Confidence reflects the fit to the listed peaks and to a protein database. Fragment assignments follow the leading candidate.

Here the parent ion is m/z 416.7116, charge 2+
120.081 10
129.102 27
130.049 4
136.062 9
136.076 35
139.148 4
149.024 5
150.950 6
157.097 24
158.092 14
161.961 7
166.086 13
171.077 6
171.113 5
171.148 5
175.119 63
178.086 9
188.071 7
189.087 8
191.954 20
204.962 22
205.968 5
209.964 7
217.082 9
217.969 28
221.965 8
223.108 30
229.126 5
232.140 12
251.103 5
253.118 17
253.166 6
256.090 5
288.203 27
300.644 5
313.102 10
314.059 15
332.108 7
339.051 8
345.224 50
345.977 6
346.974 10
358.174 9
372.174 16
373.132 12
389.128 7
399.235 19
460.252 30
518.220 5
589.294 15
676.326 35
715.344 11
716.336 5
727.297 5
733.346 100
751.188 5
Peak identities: 175.12: y_1 | 232.14: y_2 | 345.22: y_3 | 460.25: y_4 | 589.29: y_5 | 676.33: y_6 | 733.35: y_7 | 157.10: b_2 | 158.09: y_1-NH3 | 358.17: y_7-H2O 2+ | 129.10: a_2 | 171.11: int(LG) | 189.09: int(SE-CO) | 217.08: int(SE) | 332.11: int(SED) | 389.13: int(GSED)
Rank 1: VGSEDLGR
Probability correct: 99%
Mass error: +0.0 ppm
Explained intensity: 49%
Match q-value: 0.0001
Observed mass: 831.409 Da
Cleavage: one end was not made by the enzyme
Stretches of unproven order: none

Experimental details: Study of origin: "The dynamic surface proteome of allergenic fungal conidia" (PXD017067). Live conidia washed in ammonium bicarbonate, shaved with trypsin for 5 min, filtered and dried; secreted proteins purified by C4 SPE and digested. Nano-RSLC C18 reversed-phase, Q Exactive Plus/HF, positive mode, Top10 DDA with HCD. Sample details: strain: CEA10; material: resting conidia. Digestion was done with trypsin.